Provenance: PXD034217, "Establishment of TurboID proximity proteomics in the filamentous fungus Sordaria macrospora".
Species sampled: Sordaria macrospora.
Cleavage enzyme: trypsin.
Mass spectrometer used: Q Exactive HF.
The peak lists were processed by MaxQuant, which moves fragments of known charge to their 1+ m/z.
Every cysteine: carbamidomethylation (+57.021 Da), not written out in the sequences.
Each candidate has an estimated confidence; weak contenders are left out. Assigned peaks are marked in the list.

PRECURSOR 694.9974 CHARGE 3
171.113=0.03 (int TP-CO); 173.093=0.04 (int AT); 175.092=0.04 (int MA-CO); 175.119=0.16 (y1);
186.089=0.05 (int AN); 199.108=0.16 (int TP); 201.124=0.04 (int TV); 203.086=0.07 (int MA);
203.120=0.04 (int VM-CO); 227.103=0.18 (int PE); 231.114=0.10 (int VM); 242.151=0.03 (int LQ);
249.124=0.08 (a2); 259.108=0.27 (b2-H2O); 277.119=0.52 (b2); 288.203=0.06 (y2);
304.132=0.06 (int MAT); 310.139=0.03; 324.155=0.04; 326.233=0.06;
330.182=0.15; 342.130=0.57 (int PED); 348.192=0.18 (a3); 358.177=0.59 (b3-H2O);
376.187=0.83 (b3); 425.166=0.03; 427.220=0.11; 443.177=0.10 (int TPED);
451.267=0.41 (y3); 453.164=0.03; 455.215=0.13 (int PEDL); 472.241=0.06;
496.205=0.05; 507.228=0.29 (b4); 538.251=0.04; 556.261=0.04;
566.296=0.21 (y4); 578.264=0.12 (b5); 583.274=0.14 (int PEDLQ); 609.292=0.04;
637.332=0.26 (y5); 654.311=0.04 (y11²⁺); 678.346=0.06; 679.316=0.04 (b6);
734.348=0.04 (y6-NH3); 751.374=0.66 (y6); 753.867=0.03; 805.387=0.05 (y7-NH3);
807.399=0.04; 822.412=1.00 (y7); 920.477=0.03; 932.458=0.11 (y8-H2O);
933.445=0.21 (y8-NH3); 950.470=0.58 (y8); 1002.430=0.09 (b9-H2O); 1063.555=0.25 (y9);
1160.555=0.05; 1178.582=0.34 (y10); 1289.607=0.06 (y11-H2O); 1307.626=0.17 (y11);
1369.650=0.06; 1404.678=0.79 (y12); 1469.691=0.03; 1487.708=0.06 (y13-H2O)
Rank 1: [Formyl]-FTVMATPEDLQANADYIR (prob. 0.85); FT[Formyl]VMATPEDLQANADYIR (prob. 0.05)
The fragments leave the site open.
Mods: formylation on the N-terminus
Precursor mass error: -1.2 ppm
Backbone bonds with an ion: 16 of 17
Protein: Biotin carboxylase (SMACR_09567, A0A8S8ZG96)
Taxon: Sordaria macrospora
Measured neutral mass: 2081.970 Da
Stretches of unproven order: F1-T2